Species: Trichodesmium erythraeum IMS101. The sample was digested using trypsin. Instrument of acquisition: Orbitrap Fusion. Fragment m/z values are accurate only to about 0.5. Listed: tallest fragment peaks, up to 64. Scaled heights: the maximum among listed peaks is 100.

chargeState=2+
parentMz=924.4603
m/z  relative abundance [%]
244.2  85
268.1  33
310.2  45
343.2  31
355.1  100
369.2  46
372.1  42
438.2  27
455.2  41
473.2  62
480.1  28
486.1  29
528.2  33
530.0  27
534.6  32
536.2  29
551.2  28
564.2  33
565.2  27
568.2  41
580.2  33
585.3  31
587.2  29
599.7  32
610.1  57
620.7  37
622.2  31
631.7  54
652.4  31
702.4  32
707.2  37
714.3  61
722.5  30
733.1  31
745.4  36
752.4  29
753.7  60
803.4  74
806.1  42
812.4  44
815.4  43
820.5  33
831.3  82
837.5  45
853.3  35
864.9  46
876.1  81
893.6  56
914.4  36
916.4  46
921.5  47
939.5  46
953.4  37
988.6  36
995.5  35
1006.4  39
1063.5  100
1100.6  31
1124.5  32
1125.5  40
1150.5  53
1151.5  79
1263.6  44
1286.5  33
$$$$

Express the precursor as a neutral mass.
1846.906 Da = 2 × (m/z − 1.00728).

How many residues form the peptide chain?
It has 17 residues.

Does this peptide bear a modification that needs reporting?
No.

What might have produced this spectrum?
VNQNELSFTTEGGVQPK 99%

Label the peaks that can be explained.
ion	m/z
y2	244.2
y3	372.1
b4-H2O	438.2
y5	528.2
b5-NH3	568.2
y6	585.3
y7	714.3
y8	815.4
b8-H2O	914.4
y9	916.4
y10	1063.5
y11	1150.5
y12	1263.6

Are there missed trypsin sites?
No missed cleavages.